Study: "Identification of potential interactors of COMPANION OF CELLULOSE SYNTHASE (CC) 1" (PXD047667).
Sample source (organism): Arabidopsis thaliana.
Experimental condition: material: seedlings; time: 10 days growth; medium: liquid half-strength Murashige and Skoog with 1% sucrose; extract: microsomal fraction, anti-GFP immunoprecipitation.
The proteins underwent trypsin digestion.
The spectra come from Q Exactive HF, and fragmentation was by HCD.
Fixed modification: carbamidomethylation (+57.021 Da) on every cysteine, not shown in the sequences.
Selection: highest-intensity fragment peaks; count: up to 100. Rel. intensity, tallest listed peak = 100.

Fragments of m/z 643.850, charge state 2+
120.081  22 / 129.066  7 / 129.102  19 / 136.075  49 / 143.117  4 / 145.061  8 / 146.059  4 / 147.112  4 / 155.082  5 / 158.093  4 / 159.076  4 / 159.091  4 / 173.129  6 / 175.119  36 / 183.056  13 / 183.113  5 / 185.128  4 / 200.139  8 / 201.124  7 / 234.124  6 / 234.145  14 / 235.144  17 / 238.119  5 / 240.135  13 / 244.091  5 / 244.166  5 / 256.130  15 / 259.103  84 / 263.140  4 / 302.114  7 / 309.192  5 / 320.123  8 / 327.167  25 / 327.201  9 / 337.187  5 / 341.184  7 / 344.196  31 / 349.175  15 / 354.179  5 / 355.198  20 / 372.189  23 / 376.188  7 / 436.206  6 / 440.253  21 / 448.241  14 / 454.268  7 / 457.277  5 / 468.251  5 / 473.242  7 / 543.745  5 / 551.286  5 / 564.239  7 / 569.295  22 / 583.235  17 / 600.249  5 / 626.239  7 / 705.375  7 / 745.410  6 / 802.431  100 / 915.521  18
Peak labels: 147.112 = y1, 234.145 = y2, 349.175 = y3, 448.241 = y4, 705.375 = y7, 802.431 = y8, 915.521 = y9, 145.061 = b2, 259.103 = b3, 372.189 = b4, 129.102 = y1-H2O, 354.179 = b4-H2O, 468.251 = b5-NH3, 344.196 = a4, 238.119 = internal-PGT-H2O, 256.130 = internal-PGT, 355.198 = internal-PGTV, 454.268 = internal-PGTVV, 569.295 = internal-PGTVVD
ID: SGNILPGTVVDSK (prob. 99%)
Modified residues: none
Calculated mass: 1285.6878 Da
Intensity explained: 51%
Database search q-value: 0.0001
Neutral mass: 1285.685 Da
Residues the ladder does not order: S1-G2, G7-V9